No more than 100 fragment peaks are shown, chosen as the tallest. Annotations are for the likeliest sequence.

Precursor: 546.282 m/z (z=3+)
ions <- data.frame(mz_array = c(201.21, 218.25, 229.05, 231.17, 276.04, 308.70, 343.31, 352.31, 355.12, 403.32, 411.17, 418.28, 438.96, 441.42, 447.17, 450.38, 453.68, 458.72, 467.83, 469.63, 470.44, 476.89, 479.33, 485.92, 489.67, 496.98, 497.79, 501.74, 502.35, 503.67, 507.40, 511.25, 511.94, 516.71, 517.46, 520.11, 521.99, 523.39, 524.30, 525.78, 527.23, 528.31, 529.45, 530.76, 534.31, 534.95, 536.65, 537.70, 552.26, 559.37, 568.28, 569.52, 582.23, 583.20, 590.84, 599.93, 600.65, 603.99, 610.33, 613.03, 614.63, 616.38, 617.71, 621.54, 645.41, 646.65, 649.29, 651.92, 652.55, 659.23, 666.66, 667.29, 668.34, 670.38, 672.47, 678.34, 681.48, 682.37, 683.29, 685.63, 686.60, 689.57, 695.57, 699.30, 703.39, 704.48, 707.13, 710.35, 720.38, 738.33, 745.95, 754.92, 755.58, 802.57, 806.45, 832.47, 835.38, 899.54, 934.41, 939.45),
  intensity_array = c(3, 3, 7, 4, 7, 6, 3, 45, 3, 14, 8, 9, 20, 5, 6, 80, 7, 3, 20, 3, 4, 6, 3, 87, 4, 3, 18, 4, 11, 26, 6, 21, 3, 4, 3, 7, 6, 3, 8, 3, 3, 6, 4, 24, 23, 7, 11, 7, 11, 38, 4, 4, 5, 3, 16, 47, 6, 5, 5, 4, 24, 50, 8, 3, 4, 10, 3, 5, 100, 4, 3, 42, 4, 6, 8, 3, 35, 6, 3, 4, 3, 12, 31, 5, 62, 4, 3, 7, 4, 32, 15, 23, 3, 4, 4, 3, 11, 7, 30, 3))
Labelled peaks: 218.25 [y2 +AK] | 403.32 [y4 +NA] | 502.35 [y5 +V] | 559.37 [y6 +G] | 616.38 [y7 +G] | 703.39 [y8 +S] | 352.31 [y8++] | 899.54 [y10 +PV] | 450.38 [y10++] | 485.92 [y11++ +A] | 599.93 [y13++ +LD] | 681.48 [y14++ +Y] | 754.92 [y15++ +F] | 552.26 [b5] | 667.29 [b6 +D] | 738.33 [b7 +A] | 835.38 [b8 +P] | 418.28 [b8++] | 934.41 [b9 +V] | 467.83 [b9++] | 511.25 [b10++ +S] | 590.84 [y13-H2O++] | 672.47 [y14-H2O++] | 649.29 [b6-H2O] | 720.38 [b7-H2O] | 530.76 [b11-H2O++] | 524.30 [a5] | 534.31 [b5-H2O or y12-H2O++] | 745.95 [b16++ or y15-H2O++] | 668.34 [b6 isotope] | 704.48 [y8 isotope]
Likeliest peptide: GAFYLDAPVSGGVNAAK, confident, 99%
PTMs: none | Chemical formula: C74H113N19O23 | Calculated monoisotopic mass: 1635.8257 Da | Matched intensity: 60% | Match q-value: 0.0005 | Order taken from the database: G1-A2, N14-A15, A16-K17

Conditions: Sample origin: Magallana gigas. Conditions of this sample: material: gill mitochondria. Proteins were subjected to digestion with trypsin. Fragmentation | CID. Expect fragment mass errors of up to 0.5 m/z.